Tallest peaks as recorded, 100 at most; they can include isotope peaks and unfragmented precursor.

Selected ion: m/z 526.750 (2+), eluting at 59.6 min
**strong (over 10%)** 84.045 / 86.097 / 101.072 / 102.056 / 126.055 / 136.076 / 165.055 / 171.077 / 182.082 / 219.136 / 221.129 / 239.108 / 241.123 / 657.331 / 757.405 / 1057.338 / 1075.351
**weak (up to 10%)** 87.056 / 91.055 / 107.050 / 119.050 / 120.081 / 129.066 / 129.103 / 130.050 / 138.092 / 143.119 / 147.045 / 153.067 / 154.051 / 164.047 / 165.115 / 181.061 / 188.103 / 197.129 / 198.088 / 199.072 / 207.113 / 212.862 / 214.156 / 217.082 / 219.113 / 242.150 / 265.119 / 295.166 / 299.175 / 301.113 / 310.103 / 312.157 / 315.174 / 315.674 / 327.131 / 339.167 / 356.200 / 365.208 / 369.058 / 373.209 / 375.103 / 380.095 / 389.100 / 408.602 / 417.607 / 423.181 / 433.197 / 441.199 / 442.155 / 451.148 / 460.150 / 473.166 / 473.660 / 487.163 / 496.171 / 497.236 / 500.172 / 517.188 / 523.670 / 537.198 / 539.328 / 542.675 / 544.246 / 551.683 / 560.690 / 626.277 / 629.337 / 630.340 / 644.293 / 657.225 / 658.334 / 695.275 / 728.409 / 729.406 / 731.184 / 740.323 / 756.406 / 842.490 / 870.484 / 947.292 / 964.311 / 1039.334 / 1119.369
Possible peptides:
1. QIDTGENLY	95%
Molecular formula: C45H69N11O18
Intensity explained: 40%
Cleavages seen: 4 of 8
Measured neutral mass: 1051.485 Da
Stretches of unproven order: Q1-I2, D3-E6
Interpreted peaks: 84.045: imm. E-H2O; 86.097: imm. L/I; 87.056: imm. N; 101.072: a(1); 102.056: imm. E; 136.076: imm. Y; 182.082: y(1); 214.156: a(2); 242.150: b(2); 295.166: y(2); 301.113: int. GEN; 339.167: b(3)-H2O; 441.199: b(4)-NH3; 497.236: b(5)-H2O; 626.277: b(6)-H2O; 644.293: b(6); 740.323: b(7)-H2O

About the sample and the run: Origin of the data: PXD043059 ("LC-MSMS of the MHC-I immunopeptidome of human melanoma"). The sample analysed here came from Homo sapiens. Recorded for this sample: extract: MHC class I immunoprecipitated peptides. Prep note: protease digestion skipped. The instrument in this experiment was orbitrap.